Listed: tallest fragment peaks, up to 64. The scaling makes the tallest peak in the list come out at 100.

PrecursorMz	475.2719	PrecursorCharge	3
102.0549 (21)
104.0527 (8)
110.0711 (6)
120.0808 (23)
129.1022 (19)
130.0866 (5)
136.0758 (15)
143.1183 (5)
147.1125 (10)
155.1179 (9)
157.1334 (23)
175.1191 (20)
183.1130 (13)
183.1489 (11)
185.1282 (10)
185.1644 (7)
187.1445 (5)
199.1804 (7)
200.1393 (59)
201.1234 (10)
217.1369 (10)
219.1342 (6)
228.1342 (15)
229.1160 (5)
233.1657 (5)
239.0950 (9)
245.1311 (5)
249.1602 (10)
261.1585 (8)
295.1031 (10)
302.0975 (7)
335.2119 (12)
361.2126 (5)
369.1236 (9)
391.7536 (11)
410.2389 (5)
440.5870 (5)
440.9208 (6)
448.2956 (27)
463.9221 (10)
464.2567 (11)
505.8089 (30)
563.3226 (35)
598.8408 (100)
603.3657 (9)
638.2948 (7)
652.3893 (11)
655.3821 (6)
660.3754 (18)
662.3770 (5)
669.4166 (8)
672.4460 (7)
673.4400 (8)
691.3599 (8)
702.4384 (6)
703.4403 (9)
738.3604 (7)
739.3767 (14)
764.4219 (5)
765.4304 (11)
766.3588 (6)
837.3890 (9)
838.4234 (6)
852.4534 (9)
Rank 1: NLADDILPQLRR, 99%
Mods: none
Chemical formula: C61H106N20O19
Calculated mass: 1422.7943 Da
Matched intensity: 48%
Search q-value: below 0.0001
Residues whose order the peaks leave open: Q9-R11
Marked peaks: int(LA-CO) = 157.13, y1 = 175.12, int(LA) = 185.13, a2 = 200.14, b2 = 228.13, int(ADD) = 302.10, y5++ = 335.21, y6++ = 391.75, y7++ = 448.30, y8++ = 505.81, y9++ = 563.32, y10++ = 598.84, y5-NH3 = 652.39, y11++ = 655.38, y5 = 669.42, b7-NH3 = 738.36, b8 = 852.45

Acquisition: Digested with trypsin. Fragmentation was carried out by HCD, with Orbitrap Exploris 480 as the instrument.